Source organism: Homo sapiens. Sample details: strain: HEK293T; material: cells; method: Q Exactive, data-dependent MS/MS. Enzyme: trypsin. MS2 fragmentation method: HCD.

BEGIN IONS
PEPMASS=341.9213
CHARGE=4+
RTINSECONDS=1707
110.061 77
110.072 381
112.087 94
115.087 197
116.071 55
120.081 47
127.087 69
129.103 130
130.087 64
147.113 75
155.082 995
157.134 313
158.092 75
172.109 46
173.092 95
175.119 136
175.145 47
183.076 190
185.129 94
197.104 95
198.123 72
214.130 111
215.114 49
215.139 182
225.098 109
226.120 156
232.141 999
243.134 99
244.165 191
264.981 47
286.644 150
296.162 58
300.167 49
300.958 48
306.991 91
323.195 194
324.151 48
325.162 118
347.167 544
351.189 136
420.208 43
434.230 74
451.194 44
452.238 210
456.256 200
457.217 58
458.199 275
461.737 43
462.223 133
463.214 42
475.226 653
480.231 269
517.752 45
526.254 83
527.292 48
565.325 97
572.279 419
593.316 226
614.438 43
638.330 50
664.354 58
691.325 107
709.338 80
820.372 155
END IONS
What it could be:
1. EALEGRHPQDGR, 0.99
Theoretical neutral mass: 1363.6593 Da; Precursor error: -2.3 ppm; Matched intensity: 61%; Protein: Sterol regulatory element-binding protein cleavage-activating protein (SCAP, Q12770); Residues: 665-676; Organism: Homo sapiens; Neutral mass: 1363.656 Da; Order not fixed by the main ion series: E1-L3, G5-R6
Peaks accounted for:
| m/z | ion |
|---|---|
| 175.119 | y1+ |
| 232.141 | y2+ |
| 347.167 | y3+ |
| 475.226 | y4+ |
| 572.279 | y5+ |
| 286.644 | y5++ |
| 709.338 | y6+ |
| 461.737 | y8++ |
| 526.254 | y9++ |
| 158.092 | y1-NH3+ |
| 214.130 | y2-H2O+ |
| 215.114 | y2-NH3+ |
| 457.217 | y4-H2O+ |
| 458.199 | y4-NH3+ |
| 691.325 | y6-H2O+ |
| 183.076 | b2-H2O+ |
| 296.162 | b3-H2O+ |
| 638.330 | b6-H2O+ |
| 173.092 | a2+ |
| 157.134 | int(AL-CO) |
| 185.129 | int(AL) |
| 198.123 | int(PQ-CO) |
| 215.139 | int(LE-CO) |
| 226.120 | int(PQ) |
| 243.134 | int(LE) |
| 351.189 | int(GRH) |
| 456.256 | int(LEGR) |
| 480.231 | int(EGRH) |
| 110.072 | imm(H) |
| 112.087 | imm(R-NH3) |